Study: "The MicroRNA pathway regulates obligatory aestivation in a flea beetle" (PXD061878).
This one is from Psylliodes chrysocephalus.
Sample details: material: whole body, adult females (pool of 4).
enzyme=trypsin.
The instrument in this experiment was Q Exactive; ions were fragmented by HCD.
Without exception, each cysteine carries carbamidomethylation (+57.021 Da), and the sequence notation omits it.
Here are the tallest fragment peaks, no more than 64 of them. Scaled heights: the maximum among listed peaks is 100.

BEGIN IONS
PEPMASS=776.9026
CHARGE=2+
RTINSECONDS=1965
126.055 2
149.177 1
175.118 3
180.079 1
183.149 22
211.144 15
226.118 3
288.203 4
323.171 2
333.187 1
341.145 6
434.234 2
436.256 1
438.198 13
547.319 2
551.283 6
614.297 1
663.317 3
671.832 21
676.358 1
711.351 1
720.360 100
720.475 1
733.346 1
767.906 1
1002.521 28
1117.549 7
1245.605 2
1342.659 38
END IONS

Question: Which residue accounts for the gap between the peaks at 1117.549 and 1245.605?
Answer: The spacing comes out at 128.056. That corresponds to glutamine (Q), residue mass 128.059.

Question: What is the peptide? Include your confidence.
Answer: LPPQDPTQEITGTR, 99%

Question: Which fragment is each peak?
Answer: y1 (175.12), y3 (333.19), y4 (434.23), y5 (547.32), y6 (676.36), y9 (1002.52), y10 (1117.55), y11 (1245.61), y12 (1342.66), y12^2 (671.83), y13^2 (720.36), b2 (211.14), b4 (436.26), b5 (551.28), y11-H2O^2 (614.30), y12-NH3^2 (663.32), y13-H2O^2 (711.35), a2 (183.15), internal PQ (226.12), internal PPQ (323.17), internal PQD (341.15), internal PPQD (438.20)

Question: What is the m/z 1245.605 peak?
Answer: m/z 1245.605: y11, the last 11 residues (QDPTQEITGTR), charge 1+.

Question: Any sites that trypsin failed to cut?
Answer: No missed cleavages.

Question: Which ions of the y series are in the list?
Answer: y1, y3, y4, y5, y6, y9, y10, y11, y12 and y13.

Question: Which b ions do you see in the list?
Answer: b2, b4 and b5.